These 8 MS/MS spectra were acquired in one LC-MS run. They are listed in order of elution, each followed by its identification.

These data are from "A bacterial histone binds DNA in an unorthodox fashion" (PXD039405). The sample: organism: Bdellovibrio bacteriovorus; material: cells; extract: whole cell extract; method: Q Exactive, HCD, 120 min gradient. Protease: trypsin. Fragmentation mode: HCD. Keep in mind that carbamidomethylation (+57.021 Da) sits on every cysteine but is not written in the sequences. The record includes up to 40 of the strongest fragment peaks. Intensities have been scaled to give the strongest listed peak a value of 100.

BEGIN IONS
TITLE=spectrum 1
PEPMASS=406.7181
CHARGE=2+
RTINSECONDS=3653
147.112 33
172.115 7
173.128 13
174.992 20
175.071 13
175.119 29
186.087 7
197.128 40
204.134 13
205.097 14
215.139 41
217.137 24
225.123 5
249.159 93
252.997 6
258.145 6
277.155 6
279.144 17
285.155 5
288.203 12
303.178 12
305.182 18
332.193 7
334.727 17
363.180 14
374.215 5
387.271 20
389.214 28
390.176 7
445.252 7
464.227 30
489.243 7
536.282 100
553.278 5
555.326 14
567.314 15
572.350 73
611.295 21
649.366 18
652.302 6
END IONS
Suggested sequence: YIFGGQK (near certain)
Modifications: none
Explained intensity: 36%
Organism: Bdellovibrio bacteriovorus
Measured neutral mass: 811.422 Da
Identified fragments: y1+ (147.112), a2+ (249.159), y2-NH3+ (258.145), b2+ (277.155), y3+ (332.193), y4+ (389.214), int(FGGQ) (390.176), y5+ (536.282), y6+ (649.366)

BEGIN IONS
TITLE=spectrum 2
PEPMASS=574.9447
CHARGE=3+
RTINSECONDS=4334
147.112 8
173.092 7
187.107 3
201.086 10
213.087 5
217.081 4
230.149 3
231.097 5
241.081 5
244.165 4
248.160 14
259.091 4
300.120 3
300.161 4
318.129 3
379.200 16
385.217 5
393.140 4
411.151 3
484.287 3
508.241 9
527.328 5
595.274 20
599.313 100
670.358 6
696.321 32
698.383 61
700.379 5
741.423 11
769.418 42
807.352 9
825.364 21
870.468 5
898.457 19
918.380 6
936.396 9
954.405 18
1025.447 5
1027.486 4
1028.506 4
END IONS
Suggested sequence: IRDVDVAEETSEMTK (near certain)
Modifications: none
Explained intensity: 91%
Organism: Bdellovibrio bacteriovorus
Measured neutral mass: 1721.812 Da
Identified fragments: y1+ (147.112), int(AE-CO) (173.092), int(AE) (201.086), int(ET-H2O) (213.087), int(SE) (217.081), y2-H2O+ (230.149), int(ET) (231.097), int(EE-H2O) (241.081), y2+ (248.160), int(EE) (259.091), int(ETS-H2O) (300.120), b5++ (300.161), int(ETS) (318.129), y3+ (379.200), b3+ (385.217), b4+ (484.287), y4+ (508.241), y5+ (595.274), b5+ (599.313), y6+ (696.321), b6+ (698.383), a7+ (741.423), b7+ (769.418), y7-H2O+ (807.352), y7+ (825.364), a8+ (870.468), b8+ (898.457), y8-H2O+ (936.396), y8+ (954.405), y9+ (1025.447)

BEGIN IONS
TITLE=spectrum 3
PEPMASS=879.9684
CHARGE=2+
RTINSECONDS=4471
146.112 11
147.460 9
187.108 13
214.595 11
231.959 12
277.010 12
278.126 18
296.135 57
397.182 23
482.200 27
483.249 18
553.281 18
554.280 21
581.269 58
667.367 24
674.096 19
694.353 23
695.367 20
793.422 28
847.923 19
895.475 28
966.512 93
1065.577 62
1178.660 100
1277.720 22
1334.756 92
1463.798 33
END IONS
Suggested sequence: ASHEGVLVAEVIAGHNR (near certain)
Modifications: none
Explained intensity: 76%
Organism: Bdellovibrio bacteriovorus
Measured neutral mass: 1757.922 Da
Identified fragments: b3-H2O+ (278.126), b3+ (296.135), b5+ (482.200), y5+ (554.280), b6+ (581.269), y6+ (667.367), b7+ (694.353), b8+ (793.422), y8+ (895.475), y9+ (966.512), y10+ (1065.577), y11+ (1178.660), y13+ (1334.756), y14+ (1463.798)

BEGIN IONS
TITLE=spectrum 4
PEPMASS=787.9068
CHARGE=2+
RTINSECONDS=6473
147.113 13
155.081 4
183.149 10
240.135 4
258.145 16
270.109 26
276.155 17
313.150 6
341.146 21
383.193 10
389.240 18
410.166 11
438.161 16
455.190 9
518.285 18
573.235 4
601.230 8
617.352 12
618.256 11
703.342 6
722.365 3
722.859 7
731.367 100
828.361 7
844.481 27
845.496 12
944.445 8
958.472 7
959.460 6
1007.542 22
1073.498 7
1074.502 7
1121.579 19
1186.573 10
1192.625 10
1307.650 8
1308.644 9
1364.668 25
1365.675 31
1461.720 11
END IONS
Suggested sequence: IPGDANYLNVELEK (near certain)
Modifications: none
Explained intensity: 82%
Organism: Bdellovibrio bacteriovorus
Measured neutral mass: 1573.799 Da
Identified fragments: y1+ (147.113), int(PG) (155.081), a2+ (183.149), y2-H2O+ (258.145), int(PGD) (270.109), y2+ (276.155), int(PGDA) (341.146), b4+ (383.193), y3+ (389.240), int(PGDAN) (455.190), y4+ (518.285), y5+ (617.352), int(PGDANY) (618.256), y13-H2O++ (722.365), y13-NH3++ (722.859), y13++ (731.367), y7+ (844.481), b9+ (958.472), y8+ (1007.542), y9+ (1121.579), b11+ (1186.573), y10+ (1192.625), y11+ (1307.650), y11+ isotope (1308.644), y12+ (1364.668), y12+ isotope (1365.675), y13+ (1461.720)

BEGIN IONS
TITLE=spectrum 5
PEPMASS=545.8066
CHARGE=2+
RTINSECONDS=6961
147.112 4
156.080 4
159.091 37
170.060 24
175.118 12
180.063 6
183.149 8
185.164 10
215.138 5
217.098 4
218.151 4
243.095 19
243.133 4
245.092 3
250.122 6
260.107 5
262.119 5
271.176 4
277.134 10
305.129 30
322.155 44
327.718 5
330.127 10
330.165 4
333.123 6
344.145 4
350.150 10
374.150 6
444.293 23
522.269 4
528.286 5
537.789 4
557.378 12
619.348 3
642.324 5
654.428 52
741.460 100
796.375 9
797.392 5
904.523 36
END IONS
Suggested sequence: WYSPIGVLR (near certain)
Modifications: none
Explained intensity: 60%
Measured neutral mass: 1089.599 Da
Identified fragments: imm. W (159.091), y1+ (175.118), y2-NH3+ (271.176), a2+ (322.155), y6++ (327.718), b2+ (350.150), y4+ (444.293), y5+ (557.378), y6+ (654.428), y7+ (741.460), y8+ (904.523)

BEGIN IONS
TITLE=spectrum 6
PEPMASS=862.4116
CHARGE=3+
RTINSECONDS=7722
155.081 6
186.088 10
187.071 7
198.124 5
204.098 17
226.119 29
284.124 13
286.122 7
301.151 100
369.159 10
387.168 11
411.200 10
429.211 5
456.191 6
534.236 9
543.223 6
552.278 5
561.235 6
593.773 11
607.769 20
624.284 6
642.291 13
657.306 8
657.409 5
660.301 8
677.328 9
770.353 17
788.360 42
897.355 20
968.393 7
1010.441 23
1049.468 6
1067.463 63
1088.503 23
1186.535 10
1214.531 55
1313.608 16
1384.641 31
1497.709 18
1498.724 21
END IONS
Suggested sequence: VSVHEDDDIGFVALPGMTSSVQPQG (very likely)
Modifications: none
Explained intensity: 79%
Organism: Bdellovibrio bacteriovorus
Measured neutral mass: 2584.213 Da
Identified fragments: int(PG) (155.081), y2-H2O+ (186.088), y2-NH3+ (187.071), int(QP-CO) (198.124), y2+ (204.098), int(QP) (226.119), y3-NH3+ (284.124), int(PGM) (286.122), y3+ (301.151), int(PGMT) (387.168), y4-H2O+ (411.200), y4+ (429.211), b10++ (534.236), b5+ (552.278), int(PGMTSS) (561.235), b11++ (607.769), b12++ (657.306), b8+ (897.355), b9+ (1010.441), b10+ (1067.463), y11+ (1088.503), a11+ (1186.535), b11+ (1214.531), b12+ (1313.608), b13+ (1384.641), b14+ (1497.709), b14+ isotope (1498.724)

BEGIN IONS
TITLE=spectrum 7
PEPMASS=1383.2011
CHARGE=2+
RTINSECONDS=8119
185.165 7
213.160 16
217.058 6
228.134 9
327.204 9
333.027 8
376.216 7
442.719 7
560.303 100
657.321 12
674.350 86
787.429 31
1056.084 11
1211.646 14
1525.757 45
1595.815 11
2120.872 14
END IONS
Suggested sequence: VLINLDGDATEVGEEFYLINPSTQK (very likely)
Modifications: none
Explained intensity: 80%
Organism: Bdellovibrio bacteriovorus
Measured neutral mass: 2764.388 Da
Identified fragments: a2+ (185.165), b2+ (213.160), int(IN) (228.134), y3+ (376.216), y5+ (560.303), y6-NH3+ (657.321), y6+ (674.350), y7+ (787.429), y13+ (1525.757)

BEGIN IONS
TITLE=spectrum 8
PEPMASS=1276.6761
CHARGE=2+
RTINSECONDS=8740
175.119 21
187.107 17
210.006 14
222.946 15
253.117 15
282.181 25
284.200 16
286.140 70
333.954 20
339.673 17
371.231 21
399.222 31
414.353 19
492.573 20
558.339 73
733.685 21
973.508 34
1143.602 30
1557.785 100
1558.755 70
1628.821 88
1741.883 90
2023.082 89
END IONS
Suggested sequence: GIDIMPAIIAGEIDVAASAADAAIAGR (very likely)
Modifications: none
Explained intensity: 73%
Organism: Bdellovibrio bacteriovorus
Measured neutral mass: 2551.338 Da
Identified fragments: y1+ (175.119), int(PAI) (282.181), b3+ (286.140), a4+ (371.231), b4+ (399.222), y6+ (558.339), y11+ (973.508), y13+ (1143.602), y17+ (1557.785), y18+ (1628.821), y19+ (1741.883), y22+ (2023.082)